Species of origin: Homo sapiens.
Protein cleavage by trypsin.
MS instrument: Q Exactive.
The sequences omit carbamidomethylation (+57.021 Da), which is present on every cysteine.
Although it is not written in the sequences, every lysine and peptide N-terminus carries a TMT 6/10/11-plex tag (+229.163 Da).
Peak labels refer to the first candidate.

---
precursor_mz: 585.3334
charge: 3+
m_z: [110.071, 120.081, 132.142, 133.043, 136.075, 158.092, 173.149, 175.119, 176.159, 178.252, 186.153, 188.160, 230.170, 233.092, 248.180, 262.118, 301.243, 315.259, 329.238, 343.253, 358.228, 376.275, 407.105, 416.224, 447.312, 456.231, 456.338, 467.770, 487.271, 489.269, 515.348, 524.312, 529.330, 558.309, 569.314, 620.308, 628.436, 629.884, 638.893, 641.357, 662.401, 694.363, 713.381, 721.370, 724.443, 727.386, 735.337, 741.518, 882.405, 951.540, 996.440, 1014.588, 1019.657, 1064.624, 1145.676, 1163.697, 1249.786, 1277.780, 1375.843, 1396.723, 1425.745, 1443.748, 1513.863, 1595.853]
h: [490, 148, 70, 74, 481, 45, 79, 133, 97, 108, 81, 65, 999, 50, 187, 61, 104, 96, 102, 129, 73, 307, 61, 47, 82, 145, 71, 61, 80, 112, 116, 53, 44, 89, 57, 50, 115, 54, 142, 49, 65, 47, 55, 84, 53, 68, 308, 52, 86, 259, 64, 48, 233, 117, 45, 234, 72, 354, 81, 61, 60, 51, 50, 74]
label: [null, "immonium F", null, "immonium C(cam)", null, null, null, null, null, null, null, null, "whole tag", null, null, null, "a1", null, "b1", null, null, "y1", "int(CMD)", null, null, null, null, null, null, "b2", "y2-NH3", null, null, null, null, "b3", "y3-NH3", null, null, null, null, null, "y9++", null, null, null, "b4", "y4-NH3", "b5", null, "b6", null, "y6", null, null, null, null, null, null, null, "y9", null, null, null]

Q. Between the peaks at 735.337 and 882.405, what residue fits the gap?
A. It works out to 147.068, which fits phenylalanine (F) (residue mass 147.068).

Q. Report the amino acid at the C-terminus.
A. Lysine (K)

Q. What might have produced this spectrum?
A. VCMDFNIIRK, 0.99

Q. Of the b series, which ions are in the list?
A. b1, b2, b3, b4, b5 and b6.